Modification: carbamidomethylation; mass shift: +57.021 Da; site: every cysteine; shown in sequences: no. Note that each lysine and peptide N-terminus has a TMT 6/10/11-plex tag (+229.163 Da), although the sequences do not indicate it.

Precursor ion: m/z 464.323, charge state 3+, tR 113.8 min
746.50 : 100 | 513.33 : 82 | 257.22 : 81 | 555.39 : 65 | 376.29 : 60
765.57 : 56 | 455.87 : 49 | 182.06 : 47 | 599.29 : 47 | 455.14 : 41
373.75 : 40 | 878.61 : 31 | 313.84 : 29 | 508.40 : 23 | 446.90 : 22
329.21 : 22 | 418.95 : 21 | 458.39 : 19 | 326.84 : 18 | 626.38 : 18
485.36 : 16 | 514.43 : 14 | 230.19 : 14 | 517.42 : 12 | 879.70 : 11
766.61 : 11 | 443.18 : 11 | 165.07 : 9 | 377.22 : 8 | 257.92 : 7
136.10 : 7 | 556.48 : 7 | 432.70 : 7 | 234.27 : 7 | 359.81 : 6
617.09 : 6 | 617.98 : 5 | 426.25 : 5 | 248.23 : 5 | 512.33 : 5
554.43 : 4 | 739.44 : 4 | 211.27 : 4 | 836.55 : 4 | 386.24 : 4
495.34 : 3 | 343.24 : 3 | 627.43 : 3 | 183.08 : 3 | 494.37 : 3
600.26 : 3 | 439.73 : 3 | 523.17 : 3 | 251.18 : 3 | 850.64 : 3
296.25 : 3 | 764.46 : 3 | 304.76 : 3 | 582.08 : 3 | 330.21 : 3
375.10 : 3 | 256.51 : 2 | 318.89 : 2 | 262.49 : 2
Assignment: LLVPLLHK (confidence 0.99)
Modifications: only the fixed ones | Calculated monoisotopic mass: 1389.9477 Da | Explained intensity: 51% | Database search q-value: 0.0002 | Source protein: Nuclear pore complex protein (PAPYR_5333, A0ABQ8UJ38) | Taxon: Paratrimastix pyriformis | Precursor neutral mass: 1389.947 Da | Order not fixed by the main ion series: L2-V3
Fragment annotation:
746.50 : 100 n/a | 513.33 : 82 y2 | 257.22 : 81 y2++ | 555.39 : 65 b3 | 376.29 : 60 y1
765.57 : 56 b5 | 455.87 : 49 n/a | 182.06 : 47 n/a | 599.29 : 47 n/a | 455.14 : 41 n/a
373.75 : 40 n/a | 878.61 : 31 b6 | 313.84 : 29 y3++ | 508.40 : 23 b7++ | 446.90 : 22 n/a
329.21 : 22 n/a | 418.95 : 21 y5++ | 458.39 : 19 p-H2O+++ | 326.84 : 18 b4++ | 626.38 : 18 y3
485.36 : 16 n/a | 514.43 : 14 y2 iso1 | 230.19 : 14 n/a | 517.42 : 12 n/a | 879.70 : 11 b6 iso1
766.61 : 11 b5 iso1 | 443.18 : 11 n/a | 165.07 : 9 n/a | 377.22 : 8 y1 iso1 | 257.92 : 7 n/a
136.10 : 7 n/a | 556.48 : 7 b3 iso1 | 432.70 : 7 n/a | 234.27 : 7 n/a | 359.81 : 6 n/a
617.09 : 6 n/a | 617.98 : 5 n/a | 426.25 : 5 n/a | 248.23 : 5 n/a | 512.33 : 5 n/a
554.43 : 4 n/a | 739.44 : 4 y4 | 211.27 : 4 n/a | 836.55 : 4 y5 | 386.24 : 4 n/a
495.34 : 3 y2-H2O | 343.24 : 3 b1 | 627.43 : 3 y3 iso1 | 183.08 : 3 n/a | 494.37 : 3 n/a
600.26 : 3 n/a | 439.73 : 3 n/a | 523.17 : 3 n/a | 251.18 : 3 n/a | 850.64 : 3 n/a
296.25 : 3 n/a | 764.46 : 3 n/a | 304.76 : 3 n/a | 582.08 : 3 n/a | 330.21 : 3 n/a
375.10 : 3 n/a | 256.51 : 2 n/a | 318.89 : 2 n/a | 262.49 : 2 n/a

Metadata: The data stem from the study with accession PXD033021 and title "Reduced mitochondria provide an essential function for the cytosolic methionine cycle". The biological material was derived from Paratrimastix pyriformis. Recorded for this sample: material: cells; tmt channels: differential centrifugation subcellular fractions (LOPIT). Cleaved with trypsin. Data were collected with CID fragmentation on Orbitrap Fusion. Fragment masses are of low resolution, good to about 0.5 m/z.